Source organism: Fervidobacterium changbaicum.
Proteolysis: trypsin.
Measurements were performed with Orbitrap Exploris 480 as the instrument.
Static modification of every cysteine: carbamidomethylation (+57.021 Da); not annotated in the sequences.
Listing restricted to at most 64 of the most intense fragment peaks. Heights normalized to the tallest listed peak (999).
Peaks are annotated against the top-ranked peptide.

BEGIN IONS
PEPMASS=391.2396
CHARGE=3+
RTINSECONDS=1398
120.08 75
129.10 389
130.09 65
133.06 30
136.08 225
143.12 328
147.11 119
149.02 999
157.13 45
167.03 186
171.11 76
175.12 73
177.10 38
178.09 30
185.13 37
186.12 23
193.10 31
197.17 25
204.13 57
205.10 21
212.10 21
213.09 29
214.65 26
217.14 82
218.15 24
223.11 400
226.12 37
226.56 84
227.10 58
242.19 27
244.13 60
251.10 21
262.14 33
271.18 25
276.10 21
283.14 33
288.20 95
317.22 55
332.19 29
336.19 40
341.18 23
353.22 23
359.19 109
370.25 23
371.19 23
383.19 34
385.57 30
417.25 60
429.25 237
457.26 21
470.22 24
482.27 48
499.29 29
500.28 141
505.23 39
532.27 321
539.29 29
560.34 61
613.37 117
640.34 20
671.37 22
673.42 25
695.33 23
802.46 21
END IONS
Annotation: [(129.10, "y1-H2O"), (130.09, "y1-NH3"), (147.11, "y1"), (186.12, "y2-H2O"), (204.13, "y2"), (214.65, "y4-NH3++"), (242.19, "b2"), (317.22, "y3"), (353.22, "b3-NH3"), (370.25, "b3"), (385.57, "p-NH3+++"), (457.26, "y8-NH3++"), (499.29, "b4"), (560.34, "y5"), (673.42, "y6"), (802.46, "y7")]
ID: KLQELDKLGK
Confidence: 90%
Molecular formula: C52H94N14O16
Monoisotopic mass: 1170.6972 Da
Mass error: -0.2 ppm
Explained intensity: 18%
Cleavages seen: 7 of 9
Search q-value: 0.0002
Species: Fervidobacterium changbaicum